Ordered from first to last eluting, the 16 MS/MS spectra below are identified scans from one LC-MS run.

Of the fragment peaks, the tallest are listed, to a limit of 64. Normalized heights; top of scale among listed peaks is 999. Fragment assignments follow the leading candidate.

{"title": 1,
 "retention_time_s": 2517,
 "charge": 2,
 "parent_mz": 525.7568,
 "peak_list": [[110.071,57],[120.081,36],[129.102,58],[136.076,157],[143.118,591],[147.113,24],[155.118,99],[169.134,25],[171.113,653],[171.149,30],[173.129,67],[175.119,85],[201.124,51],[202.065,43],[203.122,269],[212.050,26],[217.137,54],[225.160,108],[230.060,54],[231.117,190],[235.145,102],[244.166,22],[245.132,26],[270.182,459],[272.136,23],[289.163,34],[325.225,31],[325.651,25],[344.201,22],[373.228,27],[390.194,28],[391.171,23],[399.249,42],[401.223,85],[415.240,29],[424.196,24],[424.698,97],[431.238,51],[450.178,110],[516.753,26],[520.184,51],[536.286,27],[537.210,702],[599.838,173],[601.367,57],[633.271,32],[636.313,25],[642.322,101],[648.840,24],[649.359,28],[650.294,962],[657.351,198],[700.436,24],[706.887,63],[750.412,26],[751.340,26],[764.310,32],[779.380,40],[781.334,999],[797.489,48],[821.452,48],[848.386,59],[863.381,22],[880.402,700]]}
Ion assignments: a2 = 143.12, b2 = 171.11, internal-IS-CO = 173.13, y1 = 175.12, internal-IS = 201.12, internal-VM-CO = 203.12, internal-MI-CO = 217.14, internal-VM = 231.12, internal-MI = 245.13, b3 = 270.18, y2-NH3 = 272.14, y2 = 289.16, y5^2+ = 325.65, internal-VMI = 344.20, a4 = 373.23, y6^2+ = 391.17, b4 = 401.22, internal-VMIS = 431.24, y3 = 450.18, precursor-H2O^2+ = 516.75, y4-NH3 = 520.18, y4 = 537.21, y5-NH3 = 633.27, y5 = 650.29, y6-NH3 = 764.31, y6 = 781.33, y7-NH3 = 863.38, y7 = 880.40
Proposed peptide: AVVMISC[+58.0055]NR (prob. 90%)
Protein's organism: Mus musculus
Probably mixed in: RLEAGDHPVELLAR, charge 3, m/z 525.96; its peaks: y5 = 601.37, b6 = 642.32, y6 = 700.44, b7 = 779.38, y7 = 797.49

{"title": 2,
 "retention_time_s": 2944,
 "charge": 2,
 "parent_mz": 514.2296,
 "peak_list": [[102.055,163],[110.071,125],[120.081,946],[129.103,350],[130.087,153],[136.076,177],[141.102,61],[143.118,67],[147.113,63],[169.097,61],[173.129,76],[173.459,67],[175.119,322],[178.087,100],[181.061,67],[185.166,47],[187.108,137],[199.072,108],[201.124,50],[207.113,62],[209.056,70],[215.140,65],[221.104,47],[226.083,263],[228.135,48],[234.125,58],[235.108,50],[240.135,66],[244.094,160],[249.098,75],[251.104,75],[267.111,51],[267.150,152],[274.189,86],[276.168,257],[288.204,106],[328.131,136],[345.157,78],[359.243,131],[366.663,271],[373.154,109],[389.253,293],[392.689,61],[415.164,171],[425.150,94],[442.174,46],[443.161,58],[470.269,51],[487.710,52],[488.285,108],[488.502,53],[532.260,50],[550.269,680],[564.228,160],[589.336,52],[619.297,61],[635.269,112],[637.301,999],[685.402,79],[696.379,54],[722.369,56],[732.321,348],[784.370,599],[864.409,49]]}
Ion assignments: a1 = 102.06, imm F = 120.08, y1 = 175.12, internal-FS-CO = 207.11, internal-LT = 215.14, b2-H2O = 226.08, internal-FS = 235.11, b2 = 244.09, y2 = 276.17, b3-H2O = 373.15, y3 = 389.25, y6^2+ = 392.69, y4-H2O = 532.26, y4 = 550.27, y5-H2O = 619.30, y5 = 637.30, y6 = 784.37
Proposed peptide: ENFSC[+58.0055]LTR (prob. 90%)
Protein's organism: Mus musculus

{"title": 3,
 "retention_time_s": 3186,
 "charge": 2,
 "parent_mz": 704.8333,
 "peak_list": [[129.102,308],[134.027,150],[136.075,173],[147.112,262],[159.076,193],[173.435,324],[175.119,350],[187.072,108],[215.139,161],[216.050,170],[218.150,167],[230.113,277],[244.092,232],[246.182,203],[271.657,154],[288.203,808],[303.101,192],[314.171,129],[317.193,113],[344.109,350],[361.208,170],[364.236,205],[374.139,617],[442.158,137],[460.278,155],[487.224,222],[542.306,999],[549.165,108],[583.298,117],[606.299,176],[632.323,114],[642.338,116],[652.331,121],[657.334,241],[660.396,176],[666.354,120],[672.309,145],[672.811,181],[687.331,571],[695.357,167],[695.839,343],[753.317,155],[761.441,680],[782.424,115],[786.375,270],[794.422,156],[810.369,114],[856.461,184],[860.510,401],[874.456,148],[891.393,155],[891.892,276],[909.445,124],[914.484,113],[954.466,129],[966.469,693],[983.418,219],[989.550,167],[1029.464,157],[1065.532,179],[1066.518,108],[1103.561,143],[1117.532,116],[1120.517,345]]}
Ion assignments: y1-H2O = 129.10, y1 = 147.11, y2 = 246.18, internal-VVD = 314.17, y3 = 361.21, y4 = 460.28, b5 = 549.17, y6 = 660.40, precursor-H2O^2+ = 695.84, y7 = 761.44, y8 = 860.51, y9 = 989.55
Proposed peptide: SGC[+58.0055]NEVTTVVDVK (prob. 90%)
Protein's organism: Mus musculus

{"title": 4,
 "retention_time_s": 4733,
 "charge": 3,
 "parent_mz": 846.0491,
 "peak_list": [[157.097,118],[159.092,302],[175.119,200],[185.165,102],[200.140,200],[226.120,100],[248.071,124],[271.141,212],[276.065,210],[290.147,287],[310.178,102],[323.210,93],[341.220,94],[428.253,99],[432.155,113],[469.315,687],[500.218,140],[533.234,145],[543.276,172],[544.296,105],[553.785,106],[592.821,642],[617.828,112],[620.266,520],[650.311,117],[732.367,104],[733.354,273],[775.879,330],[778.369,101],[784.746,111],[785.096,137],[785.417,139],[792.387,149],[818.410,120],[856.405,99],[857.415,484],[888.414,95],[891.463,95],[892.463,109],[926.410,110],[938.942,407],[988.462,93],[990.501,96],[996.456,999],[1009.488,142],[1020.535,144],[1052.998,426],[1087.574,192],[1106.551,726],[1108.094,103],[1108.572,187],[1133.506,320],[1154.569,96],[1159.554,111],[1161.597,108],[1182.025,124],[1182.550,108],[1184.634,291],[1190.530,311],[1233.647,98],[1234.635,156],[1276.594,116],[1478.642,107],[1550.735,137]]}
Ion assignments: b2 = 157.10, y1 = 175.12, internal-NC[+58.0055]-CO = 248.07, b3 = 271.14, internal-NC[+58.0055] = 276.07, y2 = 290.15, b4 = 432.16, y5 = 533.23, y10^2+ = 553.79, y11^2+ = 617.83, y6 = 620.27, y14^2+ = 732.37, y7 = 733.35, y15^2+ = 775.88, y16^2+ = 857.42, y17^2+ = 938.94, y18^2+ = 996.46, y9 = 1009.49, y19^2+ = 1053.00, y10 = 1106.55, y20^2+ = 1133.51, y21-NH3^2+ = 1182.03, y21^2+ = 1190.53, y11 = 1234.64, y15 = 1550.74
Proposed peptide: GVNC[+58.0055]IDYYSGGDKPYLISGADDR (prob. 90%)
Protein's organism: Mus musculus

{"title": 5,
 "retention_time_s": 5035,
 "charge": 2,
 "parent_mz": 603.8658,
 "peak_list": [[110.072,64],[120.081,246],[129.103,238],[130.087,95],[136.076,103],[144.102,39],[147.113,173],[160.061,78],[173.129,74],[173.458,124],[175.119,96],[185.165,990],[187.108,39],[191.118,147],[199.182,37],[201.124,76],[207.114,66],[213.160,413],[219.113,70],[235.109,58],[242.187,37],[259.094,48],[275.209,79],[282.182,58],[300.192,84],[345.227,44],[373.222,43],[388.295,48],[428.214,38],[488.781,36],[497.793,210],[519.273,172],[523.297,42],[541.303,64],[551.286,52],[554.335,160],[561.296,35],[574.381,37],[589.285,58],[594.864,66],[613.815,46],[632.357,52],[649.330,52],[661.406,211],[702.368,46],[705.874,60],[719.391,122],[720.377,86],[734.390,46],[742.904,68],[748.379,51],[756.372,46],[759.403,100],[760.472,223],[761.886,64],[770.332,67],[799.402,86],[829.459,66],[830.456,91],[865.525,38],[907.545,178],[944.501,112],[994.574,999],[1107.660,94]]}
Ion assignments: imm F = 120.08, y1-H2O = 129.10, y1-NH3 = 130.09, y1 = 147.11, internal-LS-CO = 173.13, a2 = 185.17, internal-VS = 187.11, internal-LS = 201.12, internal-SF-CO = 207.11, b2 = 213.16, internal-SF = 235.11, internal-IK = 242.19, y2 = 275.21, b3-H2O = 282.18, b3 = 300.19, y3 = 388.30, y8-H2O^2+ = 488.78, y8^2+ = 497.79, y9^2+ = 554.34, y4 = 574.38, precursor-H2O^2+ = 594.86, y5 = 661.41, y6 = 760.47, y7 = 907.55, y8 = 994.57, y9 = 1107.66
Proposed peptide: VLSFVSWIKK (prob. 99%)
PTMs: none
Chemical formula: C60H95N13O13
Matched intensity: 65%
Protein's organism: Mus musculus
Order not fixed by the main ion series: none

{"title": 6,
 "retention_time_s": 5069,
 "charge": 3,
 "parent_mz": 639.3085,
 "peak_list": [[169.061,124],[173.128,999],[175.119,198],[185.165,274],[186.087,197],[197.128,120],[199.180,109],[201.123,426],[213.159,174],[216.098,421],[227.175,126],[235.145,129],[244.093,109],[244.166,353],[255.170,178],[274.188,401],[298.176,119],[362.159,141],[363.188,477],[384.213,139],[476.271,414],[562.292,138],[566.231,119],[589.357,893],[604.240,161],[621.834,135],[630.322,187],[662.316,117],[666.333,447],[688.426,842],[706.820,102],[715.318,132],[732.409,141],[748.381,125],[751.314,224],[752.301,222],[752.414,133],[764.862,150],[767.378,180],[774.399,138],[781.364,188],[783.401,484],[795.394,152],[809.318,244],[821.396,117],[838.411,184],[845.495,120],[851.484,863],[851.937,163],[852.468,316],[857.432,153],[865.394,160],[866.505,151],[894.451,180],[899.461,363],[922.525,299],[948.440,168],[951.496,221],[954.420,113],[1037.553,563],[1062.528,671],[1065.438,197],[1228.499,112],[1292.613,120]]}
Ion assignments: b2-NH3 = 169.06, b2 = 186.09, y3 = 363.19, y4 = 476.27, internal-KC[+58.0055]EF = 566.23, y5 = 589.36, b5 = 604.24, y6 = 688.43, b6 = 751.31, y7 = 851.48, y8 = 922.53, y9 = 1037.55, b9 = 1065.44, b10 = 1228.50
Proposed peptide: GQKC[+58.0055]EFQDAYVLLSEK (prob. 90%)
Protein's organism: Mus musculus

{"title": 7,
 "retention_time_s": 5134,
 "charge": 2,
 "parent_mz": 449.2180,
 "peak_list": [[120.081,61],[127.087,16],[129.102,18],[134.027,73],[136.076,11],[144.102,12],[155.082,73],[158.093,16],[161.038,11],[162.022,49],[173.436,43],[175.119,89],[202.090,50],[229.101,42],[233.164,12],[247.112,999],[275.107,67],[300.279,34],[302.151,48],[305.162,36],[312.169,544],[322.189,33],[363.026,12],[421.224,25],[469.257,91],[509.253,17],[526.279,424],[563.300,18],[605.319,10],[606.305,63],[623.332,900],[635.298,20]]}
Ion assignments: imm F = 120.08, internal-PG-CO = 127.09, a1 = 134.03, internal-PG = 155.08, y1-NH3 = 158.09, y1 = 175.12, a2 = 247.11, b2 = 275.11, internal-PGF = 302.15, y2-NH3 = 305.16, y5^2+ = 312.17, y2 = 322.19, y3 = 469.26, y4-NH3 = 509.25, y4 = 526.28, y5-NH3 = 606.31, y5 = 623.33
Proposed peptide: C[+58.0055]LPGFFR (prob. 90%)
Protein's organism: Mus musculus

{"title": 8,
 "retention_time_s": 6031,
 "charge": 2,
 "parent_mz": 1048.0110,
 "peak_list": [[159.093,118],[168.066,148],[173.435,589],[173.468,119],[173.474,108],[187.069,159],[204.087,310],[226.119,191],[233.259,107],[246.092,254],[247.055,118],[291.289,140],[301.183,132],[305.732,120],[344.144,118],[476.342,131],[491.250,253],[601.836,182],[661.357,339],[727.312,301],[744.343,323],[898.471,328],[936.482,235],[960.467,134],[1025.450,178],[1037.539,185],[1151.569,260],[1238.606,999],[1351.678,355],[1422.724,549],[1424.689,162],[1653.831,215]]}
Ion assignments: internal-DA = 187.07, b2 = 246.09, y5 = 491.25, y7 = 661.36, b7-NH3 = 727.31, b7 = 744.34, y9 = 936.48, y10 = 1037.54, y11 = 1151.57, y12 = 1238.61, y13 = 1351.68, y14 = 1422.72
Proposed peptide: MNLDAQAISNTFQGLGSEAK (prob. 90%)
PTMs: none
Chemical formula: C88H143N25O32S
Matched intensity: 54%
Protein's organism: Mus musculus
Order not fixed by the main ion series: M1-N2, L3-Q6, F12-Q13, G14-L15, G16-K20

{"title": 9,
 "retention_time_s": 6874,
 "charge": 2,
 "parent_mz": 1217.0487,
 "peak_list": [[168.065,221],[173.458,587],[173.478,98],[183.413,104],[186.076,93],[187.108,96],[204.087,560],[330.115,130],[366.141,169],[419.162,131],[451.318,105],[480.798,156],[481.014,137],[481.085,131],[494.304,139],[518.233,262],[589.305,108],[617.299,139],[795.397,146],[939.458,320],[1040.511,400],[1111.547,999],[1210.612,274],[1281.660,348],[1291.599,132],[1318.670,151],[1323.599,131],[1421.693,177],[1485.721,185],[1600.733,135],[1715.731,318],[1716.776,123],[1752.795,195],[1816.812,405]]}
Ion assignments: b2 = 187.11, b3-H2O = 330.12, internal-SC[+58.0055]LG = 419.16, y4 = 494.30, b5 = 518.23, a6 = 589.31, b6 = 617.30, y6 = 795.40, y8 = 939.46, y9 = 1040.51, y10 = 1111.55, y11 = 1210.61, y12 = 1281.66, y14-CH4SO = 1421.69, y14 = 1485.72, y15 = 1600.73, y16 = 1715.73, y17-CH4SO = 1752.80, y17 = 1816.81
Proposed peptide: VSC[+58.0055]LGVTDDGM[+15.9949]AVATGSWDSFLK (prob. 90%)

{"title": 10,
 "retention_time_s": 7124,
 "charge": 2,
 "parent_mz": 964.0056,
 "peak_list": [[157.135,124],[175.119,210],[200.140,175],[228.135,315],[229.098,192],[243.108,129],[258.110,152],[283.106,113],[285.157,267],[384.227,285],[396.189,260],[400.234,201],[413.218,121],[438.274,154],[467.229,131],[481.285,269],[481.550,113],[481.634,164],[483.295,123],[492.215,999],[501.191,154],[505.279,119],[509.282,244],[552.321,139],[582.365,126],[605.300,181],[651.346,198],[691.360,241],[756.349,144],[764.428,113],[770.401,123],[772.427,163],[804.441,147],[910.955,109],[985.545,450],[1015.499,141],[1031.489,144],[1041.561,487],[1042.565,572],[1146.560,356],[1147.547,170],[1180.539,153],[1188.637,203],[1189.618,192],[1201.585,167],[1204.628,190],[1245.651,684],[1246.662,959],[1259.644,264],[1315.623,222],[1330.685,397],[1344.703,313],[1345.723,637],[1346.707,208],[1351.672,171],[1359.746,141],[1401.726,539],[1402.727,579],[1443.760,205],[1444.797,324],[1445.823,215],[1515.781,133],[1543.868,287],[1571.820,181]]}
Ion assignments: internal-GNA = 243.11, b3 = 285.16, b5-NH3 = 396.19, b5 = 413.22, y4 = 492.22, y5 = 605.30, b8-NH3 = 651.35, b9-NH3 = 764.43, y9 = 985.55, y10 = 1146.56, y10 13C = 1147.55, y11 = 1259.64, y12 = 1330.69, y13 = 1401.73, y13 13C = 1402.73, y15 = 1571.82
Proposed peptide: LGNAGIAALC[+58.0055]PGLLLPSC[+58.0055]K (prob. 90%)
Protein's organism: Mus musculus

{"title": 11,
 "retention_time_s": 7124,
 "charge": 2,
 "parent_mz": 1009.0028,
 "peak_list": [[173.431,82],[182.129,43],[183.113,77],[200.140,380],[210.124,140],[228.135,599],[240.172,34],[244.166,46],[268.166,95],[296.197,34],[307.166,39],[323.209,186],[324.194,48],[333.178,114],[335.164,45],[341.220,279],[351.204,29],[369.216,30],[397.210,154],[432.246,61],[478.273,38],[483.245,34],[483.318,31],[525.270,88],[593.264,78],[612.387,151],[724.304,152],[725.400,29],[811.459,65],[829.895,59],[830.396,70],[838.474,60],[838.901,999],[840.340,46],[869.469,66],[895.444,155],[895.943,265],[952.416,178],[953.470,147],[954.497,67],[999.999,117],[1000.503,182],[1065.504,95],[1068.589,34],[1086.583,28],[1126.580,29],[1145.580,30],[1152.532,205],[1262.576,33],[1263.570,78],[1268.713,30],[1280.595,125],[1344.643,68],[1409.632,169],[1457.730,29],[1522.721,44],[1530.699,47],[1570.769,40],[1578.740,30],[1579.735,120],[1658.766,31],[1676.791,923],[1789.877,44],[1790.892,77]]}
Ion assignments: a2 = 200.14, b2-H2O = 210.12, b2 = 228.14, internal-IPG = 268.17, b3-H2O = 323.21, b3-NH3 = 324.19, y3 = 333.18, b3 = 341.22, internal-PGLE = 397.21, y4 = 432.25, b5-NH3 = 478.27, internal-PGLEQ = 525.27, y5 = 593.26, y6 = 724.30, y15-H2O^2+ = 829.90, y15-NH3^2+ = 830.40, y15^2+ = 838.90, y16^2+ = 895.44, y16^2+ 13C = 895.94, y8 = 952.42, precursor-H2O^2+ = 1000.00, precursor-NH3^2+ = 1000.50, y9 = 1065.50, y10 = 1152.53, y11-H2O = 1262.58, y11-NH3 = 1263.57, y11 = 1280.60, y12 = 1409.63, y13 = 1522.72, y14 = 1579.74, y15 = 1676.79, y16 = 1789.88, y16 13C = 1790.89
Proposed peptide: QVIPGLEQSLLDMC[+58.0055]VGEK (prob. 90%)
Protein's organism: Mus musculus

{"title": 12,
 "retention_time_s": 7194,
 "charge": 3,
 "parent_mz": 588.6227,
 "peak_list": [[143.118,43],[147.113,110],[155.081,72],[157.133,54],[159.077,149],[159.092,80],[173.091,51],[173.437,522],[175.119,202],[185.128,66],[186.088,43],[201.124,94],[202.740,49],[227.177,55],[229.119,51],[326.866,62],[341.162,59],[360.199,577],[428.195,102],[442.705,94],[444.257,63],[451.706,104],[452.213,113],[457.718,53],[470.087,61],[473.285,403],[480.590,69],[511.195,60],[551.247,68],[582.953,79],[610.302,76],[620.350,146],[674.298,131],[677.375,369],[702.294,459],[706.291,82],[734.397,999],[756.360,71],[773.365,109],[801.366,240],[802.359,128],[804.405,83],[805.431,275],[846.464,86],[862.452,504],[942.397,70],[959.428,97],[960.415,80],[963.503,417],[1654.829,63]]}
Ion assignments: b2 = 155.08, internal-TG = 159.08, imm W = 159.09, y1 = 175.12, internal-GQ = 186.09, internal-VT = 201.12, b3 = 341.16, y3 = 360.20, b4 = 428.20, y4 = 473.29, precursor-NH3^3+ = 582.95, y5 = 620.35, a6 = 674.30, y6 = 677.38, b6 = 702.29, y7 = 734.40, a7 = 773.37, b7 = 801.37, b7 13C = 802.36, y8 = 805.43, y9 = 862.45, b9 = 959.43, y10 = 963.50
Proposed peptide: PGWSC[+58.0055]LVTGAGGFLGQR (prob. 90%)

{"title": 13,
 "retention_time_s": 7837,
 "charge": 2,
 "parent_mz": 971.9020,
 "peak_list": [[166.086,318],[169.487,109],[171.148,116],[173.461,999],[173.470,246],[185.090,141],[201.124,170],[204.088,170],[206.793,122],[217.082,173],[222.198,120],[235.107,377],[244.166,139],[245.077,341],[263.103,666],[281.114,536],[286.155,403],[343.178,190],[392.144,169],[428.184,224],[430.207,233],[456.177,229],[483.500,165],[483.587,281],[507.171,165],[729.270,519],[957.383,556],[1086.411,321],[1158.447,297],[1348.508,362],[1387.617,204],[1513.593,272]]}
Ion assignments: y1 = 166.09, y2-H2O = 263.10, y2 = 281.11, b2 = 286.16, b3 = 343.18, internal-DEF = 392.14, y3 = 428.18, b4 = 430.21, internal-PGGED = 456.18, internal-DEFD = 507.17, y8 = 957.38, y14 = 1513.59
Proposed peptide: VWGSPGGEDTGDLDEFDF (prob. 90%)
PTMs: none
Chemical formula: C86H115N19O33
Matched intensity: 42%
Protein's organism: Mus musculus
Order not fixed by the main ion series: V1-W2, P5-T10, G11-E15

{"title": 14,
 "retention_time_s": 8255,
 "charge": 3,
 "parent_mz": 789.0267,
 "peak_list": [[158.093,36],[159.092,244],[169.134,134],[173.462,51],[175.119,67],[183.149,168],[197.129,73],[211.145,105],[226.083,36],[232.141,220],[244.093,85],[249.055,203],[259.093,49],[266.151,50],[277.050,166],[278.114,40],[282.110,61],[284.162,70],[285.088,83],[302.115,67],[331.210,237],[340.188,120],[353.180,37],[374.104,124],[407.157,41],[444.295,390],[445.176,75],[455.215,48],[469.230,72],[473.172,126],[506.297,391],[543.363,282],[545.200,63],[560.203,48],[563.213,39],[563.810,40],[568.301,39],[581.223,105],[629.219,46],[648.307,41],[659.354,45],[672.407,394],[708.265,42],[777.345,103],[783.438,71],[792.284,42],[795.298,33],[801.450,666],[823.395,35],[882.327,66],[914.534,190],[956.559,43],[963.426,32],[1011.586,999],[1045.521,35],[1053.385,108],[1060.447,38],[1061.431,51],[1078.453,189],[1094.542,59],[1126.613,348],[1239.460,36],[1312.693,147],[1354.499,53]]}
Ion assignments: y1-NH3 = 158.09, imm W = 159.09, internal-PV-CO = 169.13, y1 = 175.12, internal-PL-CO = 183.15, internal-PV = 197.13, internal-PL = 211.15, internal-NE-H2O = 226.08, y2 = 232.14, internal-NE = 244.09, a2 = 249.06, internal-EE = 259.09, internal-PVS-H2O = 266.15, b2 = 277.05, internal-YN = 278.11, internal-PVS = 284.16, internal-WD = 302.12, y3 = 331.21, internal-PLE = 340.19, b3 = 374.10, internal-YNE = 407.16, y4 = 444.30, a4 = 445.18, internal-DPLE = 455.22, internal-PLEE = 469.23, b4 = 473.17, y9^2+ = 506.30, y5 = 543.36, internal-NEWD = 545.20, b5 = 560.20, y10^2+ = 563.81, internal-PLEEV = 568.30, internal-PVSSYN = 648.31, y6 = 672.41, y7-H2O = 783.44, b7-H2O = 792.28, y7 = 801.45, y8 = 914.53, y9 = 1011.59, b9 = 1053.39, y10 = 1126.61, b10 = 1239.46, y11 = 1312.69, b11 = 1354.50
Proposed peptide: DC[+58.0055]PVSSYNEWDPLEEVIVGR (prob. 90%)
Protein's organism: Mus musculus

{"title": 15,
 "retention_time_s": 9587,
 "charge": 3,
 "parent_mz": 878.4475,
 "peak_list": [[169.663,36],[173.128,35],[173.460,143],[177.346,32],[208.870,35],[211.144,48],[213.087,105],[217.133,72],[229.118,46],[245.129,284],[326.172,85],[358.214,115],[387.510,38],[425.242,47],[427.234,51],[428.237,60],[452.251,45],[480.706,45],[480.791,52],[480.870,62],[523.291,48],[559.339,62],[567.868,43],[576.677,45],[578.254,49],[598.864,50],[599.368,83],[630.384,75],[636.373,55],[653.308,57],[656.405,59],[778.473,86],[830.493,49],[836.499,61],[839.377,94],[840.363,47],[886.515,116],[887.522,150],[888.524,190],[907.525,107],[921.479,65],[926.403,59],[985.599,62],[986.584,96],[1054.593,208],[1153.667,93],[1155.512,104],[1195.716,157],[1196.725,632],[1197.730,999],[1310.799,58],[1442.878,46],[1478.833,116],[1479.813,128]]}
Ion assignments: y4 = 452.25, y5 = 523.29, b11^2+ = 578.25, y6 = 636.37, b6 = 653.31, y8 = 836.50, b8 = 839.38, y9 = 907.53, b9 = 926.40, y10 = 1054.59, y11 = 1153.67, b11 = 1155.51, y14 = 1478.83, y14 13C = 1479.81
Proposed peptide: GIHC[+58.0055]AIDASQTPDIVFASILAAFSK (prob. 90%)
Protein's organism: Mus musculus

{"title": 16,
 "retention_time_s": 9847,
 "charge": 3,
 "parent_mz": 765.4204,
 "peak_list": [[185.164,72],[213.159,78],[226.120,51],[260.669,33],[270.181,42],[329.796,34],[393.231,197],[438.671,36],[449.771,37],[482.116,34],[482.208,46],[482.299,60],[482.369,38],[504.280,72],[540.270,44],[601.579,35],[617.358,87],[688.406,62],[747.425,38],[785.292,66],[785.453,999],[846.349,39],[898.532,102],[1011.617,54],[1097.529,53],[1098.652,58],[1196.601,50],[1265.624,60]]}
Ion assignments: a2 = 185.16, b2 = 213.16, b3 = 270.18, y7^2+ = 393.23, y8^2+ = 449.77, internal-PAISI = 482.30, y4 = 504.28, y5 = 617.36, y6 = 688.41, y7 = 785.45, y8 = 898.53, y9 = 1011.62, b10 = 1097.53, y10 = 1098.65, b11 = 1196.60, b12-H2O = 1265.62
Proposed peptide: IVGLC[+58.0055]TFFTGVSLLPAISIER (prob. 90%)
Protein's organism: Mus musculus

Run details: The sample was taken from Mus musculus. Conditions of this sample: material: placental extracellular vesicles; time: embryonic day 10.5; extract: size exclusion chromatography EVs, gel band. Peptides were generated by digestion with trypsin. The measurements were made on Orbitrap Fusion.